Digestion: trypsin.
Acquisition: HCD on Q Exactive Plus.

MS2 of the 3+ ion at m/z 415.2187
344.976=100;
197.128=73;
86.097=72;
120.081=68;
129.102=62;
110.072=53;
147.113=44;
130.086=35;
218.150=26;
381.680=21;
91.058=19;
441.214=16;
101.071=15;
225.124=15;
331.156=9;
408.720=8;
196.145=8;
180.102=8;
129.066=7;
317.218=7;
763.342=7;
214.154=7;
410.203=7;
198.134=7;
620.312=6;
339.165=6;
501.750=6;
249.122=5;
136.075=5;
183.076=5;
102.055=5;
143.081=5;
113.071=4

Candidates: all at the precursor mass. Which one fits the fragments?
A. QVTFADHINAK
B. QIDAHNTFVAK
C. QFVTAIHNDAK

B, which is QIDAHNTFVAK. b and y ion matches: 2 for A, 5 for B and 2 for C.

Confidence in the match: 99%
Fragment annotation:
  147.113 y1 +K
  218.150 y2 +A
  317.218 y3 +V
  408.720 y7²⁺
  501.750 y9²⁺ +DA
  129.102 y1-H2O
  130.086 y1-NH3
  225.124 b2-NH3
  339.165 b3-H2O
  410.203 b4-H2O
  331.156 b6-H2O²⁺
  763.342 b7-NH3
  381.680 b7-H2O²⁺
  101.071 a1
  214.154 a2
  249.122 internal-TF
  86.097 immonium L/I
  110.072 immonium H
  120.081 immonium F